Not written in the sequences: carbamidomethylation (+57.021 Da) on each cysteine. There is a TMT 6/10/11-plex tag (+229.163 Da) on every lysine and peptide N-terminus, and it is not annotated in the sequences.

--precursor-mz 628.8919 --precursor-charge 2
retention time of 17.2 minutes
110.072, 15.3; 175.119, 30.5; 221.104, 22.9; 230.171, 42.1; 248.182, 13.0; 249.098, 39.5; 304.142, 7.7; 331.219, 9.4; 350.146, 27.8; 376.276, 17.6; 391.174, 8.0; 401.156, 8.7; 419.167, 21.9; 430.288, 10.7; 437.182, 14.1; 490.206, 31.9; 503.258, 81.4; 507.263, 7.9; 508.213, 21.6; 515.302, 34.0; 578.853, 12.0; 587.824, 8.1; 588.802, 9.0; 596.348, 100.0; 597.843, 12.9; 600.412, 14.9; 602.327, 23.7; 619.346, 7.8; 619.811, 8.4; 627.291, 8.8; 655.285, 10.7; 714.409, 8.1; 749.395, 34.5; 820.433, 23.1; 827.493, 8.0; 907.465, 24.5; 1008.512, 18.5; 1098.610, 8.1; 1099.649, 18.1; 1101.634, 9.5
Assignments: whole tag = 230.171, y1 = 376.276, imm H = 110.072, b2 = 430.288, b1 = 331.219, y4 = 714.409, y5 = 827.493
Best match: TVLNSHK
Assignment confidence: highly likely
Elemental formula: C50[13C]8H99N13[15N]2O15; Explained intensity: 13%; Protein: Stalled ribosome sensor GCN1 (Gcn1, F1LRI5); Residues: 610-616; Taxon: Rattus norvegicus

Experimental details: Sample origin: Rattus norvegicus. Conditions of this sample: material: adenohypophysis; multiplexed conditions: negative control and GnRH (gonadorelin) treated. The protein sample was treated with trypsin for digestion. Instrument and fragmentation method: Q Exactive HF, HCD.